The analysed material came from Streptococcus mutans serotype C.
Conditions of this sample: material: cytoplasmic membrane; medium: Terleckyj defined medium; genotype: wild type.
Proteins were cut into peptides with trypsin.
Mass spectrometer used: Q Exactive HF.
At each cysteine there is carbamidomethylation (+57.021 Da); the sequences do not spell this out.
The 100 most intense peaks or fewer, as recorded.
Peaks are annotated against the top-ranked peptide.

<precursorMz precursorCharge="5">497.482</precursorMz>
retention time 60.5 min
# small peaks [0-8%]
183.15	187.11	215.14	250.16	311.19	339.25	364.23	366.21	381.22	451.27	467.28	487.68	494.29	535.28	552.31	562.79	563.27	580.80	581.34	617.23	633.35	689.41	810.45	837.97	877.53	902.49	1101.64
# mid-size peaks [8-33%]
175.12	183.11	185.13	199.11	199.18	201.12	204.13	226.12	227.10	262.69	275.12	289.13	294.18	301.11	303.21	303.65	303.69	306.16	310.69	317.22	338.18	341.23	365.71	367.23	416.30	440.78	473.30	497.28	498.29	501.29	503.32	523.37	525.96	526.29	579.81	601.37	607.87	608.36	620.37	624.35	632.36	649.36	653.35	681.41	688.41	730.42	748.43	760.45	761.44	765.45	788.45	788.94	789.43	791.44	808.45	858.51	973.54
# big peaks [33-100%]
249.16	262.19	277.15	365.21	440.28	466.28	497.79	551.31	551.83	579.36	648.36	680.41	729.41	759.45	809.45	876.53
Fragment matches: y2 at 303.21; y3 at 466.28; y4 at 579.36; y5 at 680.41; y6 at 809.45; y9++ at 562.79; b2 at 185.13; b3 at 341.23; b14+++ at 525.96; b15++ at 837.97; b16++ at 902.49; y6-H2O at 791.44; b7-H2O at 759.45; y3 iso1 at 467.28; b14+++ iso1 at 526.29; b7-H2O iso1 at 760.45
Proposed sequence: ALRPLPEKFHGLTDVETIYRK, good, 90%
Modified residues: none; Monoisotopic mass: 2482.3696 Da; Share of listed intensity explained: 17%; From protein: Lysine--tRNA ligase (lysS, Q8DUW8); Location: 143-163
Likely interfering peptide: LLHHFLPESVLGK [z=3] - y2 at 204.13; y3 at 317.22; b4 at 501.29; y5 at 503.32; y6 at 632.36; b5 at 648.36; y7 at 729.41